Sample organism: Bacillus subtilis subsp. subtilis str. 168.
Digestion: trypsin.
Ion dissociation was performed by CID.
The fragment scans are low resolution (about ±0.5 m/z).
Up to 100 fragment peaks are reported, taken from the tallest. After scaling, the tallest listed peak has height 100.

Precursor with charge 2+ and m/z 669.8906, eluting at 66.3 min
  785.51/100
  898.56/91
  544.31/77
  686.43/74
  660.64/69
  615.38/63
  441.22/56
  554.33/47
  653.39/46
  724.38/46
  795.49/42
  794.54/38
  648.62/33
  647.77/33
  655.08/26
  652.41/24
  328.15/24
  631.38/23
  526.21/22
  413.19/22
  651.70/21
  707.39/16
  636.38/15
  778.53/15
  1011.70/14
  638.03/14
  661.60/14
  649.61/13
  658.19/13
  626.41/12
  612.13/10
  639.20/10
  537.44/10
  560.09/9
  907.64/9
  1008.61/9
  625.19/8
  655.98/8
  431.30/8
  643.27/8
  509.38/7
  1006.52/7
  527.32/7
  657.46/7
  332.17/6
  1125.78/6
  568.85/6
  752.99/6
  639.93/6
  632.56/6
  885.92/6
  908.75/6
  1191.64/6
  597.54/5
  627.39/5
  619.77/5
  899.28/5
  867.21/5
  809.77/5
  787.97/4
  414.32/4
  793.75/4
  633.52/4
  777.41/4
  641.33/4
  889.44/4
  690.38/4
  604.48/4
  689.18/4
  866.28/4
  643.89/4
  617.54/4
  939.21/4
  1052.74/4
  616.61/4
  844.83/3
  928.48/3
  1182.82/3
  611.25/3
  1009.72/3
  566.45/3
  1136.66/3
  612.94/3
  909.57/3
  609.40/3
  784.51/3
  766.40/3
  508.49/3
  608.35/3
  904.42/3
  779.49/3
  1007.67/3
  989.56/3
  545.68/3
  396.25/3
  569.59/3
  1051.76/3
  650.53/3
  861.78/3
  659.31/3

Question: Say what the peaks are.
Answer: 328.15 -> b3; 413.19 -> a4; 441.22 -> b4; 537.44 -> b5-17; 544.31 -> y5; 554.33 -> b5; 615.38 -> y6; 636.38 -> b6-17; 653.39 -> b6; 660.64 -> precursor-18^2; 686.43 -> y7; 707.39 -> b7-17; 724.38 -> b7; 777.41 -> b8-18; 778.53 -> b8-17; 779.49 -> b8-17+i; 785.51 -> y8; 795.49 -> b8; 898.56 -> y9; 1011.70 -> y10

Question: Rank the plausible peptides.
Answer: (cam)-VGNIIVAAPTQAK (very likely, 90%)

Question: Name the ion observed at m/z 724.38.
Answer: The ion observed at m/z 724.38 is b7. It represents the first 7 residues (VGNIIVA), charge 1+.

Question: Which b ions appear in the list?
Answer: b3, b4, b5, b6, b7 and b8.

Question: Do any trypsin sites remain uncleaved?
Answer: Zero missed sites.